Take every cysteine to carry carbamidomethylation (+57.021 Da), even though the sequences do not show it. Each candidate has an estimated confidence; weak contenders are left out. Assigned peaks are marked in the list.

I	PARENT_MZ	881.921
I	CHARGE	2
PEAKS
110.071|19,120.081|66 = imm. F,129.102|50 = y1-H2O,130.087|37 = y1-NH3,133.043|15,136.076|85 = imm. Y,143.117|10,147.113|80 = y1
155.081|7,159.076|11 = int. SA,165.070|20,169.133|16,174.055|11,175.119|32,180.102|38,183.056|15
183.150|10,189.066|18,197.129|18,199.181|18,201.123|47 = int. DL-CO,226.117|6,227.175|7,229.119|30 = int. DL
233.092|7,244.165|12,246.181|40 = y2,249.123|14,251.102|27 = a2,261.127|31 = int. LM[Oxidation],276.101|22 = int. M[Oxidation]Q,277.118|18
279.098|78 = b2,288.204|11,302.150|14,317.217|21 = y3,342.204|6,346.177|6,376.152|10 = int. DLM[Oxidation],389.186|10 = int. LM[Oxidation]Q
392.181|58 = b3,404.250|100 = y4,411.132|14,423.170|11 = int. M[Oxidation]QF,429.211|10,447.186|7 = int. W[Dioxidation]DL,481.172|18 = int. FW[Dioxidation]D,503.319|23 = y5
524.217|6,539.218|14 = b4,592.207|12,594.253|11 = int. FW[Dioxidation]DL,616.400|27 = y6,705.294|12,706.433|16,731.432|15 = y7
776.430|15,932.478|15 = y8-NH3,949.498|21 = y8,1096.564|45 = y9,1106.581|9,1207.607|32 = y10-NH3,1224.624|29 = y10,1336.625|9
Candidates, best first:
1) YDLM[Oxidation]QFW[Dioxidation]DLVSAVK (0.90)
Modifications: oxidation on M4 and dioxidation on W7
Molecular formula: C81H119N17O25S
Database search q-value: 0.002
Protein match: PCI domain-containing protein 2 homolog (LOC118268151, A0A2H1V6H7)
Protein positions: 271-284
Taxon: Spodoptera frugiperda
Observed mass: 1761.827 Da
Residues whose order the peaks leave open: Y1-D2

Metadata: Species listed for the study: Spodoptera frugiperda and Trichoplusia ni. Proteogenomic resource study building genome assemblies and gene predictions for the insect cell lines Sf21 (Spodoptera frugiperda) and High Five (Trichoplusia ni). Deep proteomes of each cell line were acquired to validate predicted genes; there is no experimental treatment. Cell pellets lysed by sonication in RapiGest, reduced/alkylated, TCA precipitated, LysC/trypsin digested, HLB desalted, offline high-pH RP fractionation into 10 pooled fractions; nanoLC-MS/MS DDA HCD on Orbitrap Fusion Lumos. Sample details: strain: Sf21; material: cells; extract: tryptic peptides, high pH reversed-phase prefractionated; method: MaxQuant Andromeda peak list, HCD FTMS. Cleaved with trypsin. Peaks come from MaxQuant's processed lists, in which most multiply charged fragments are given as 1+.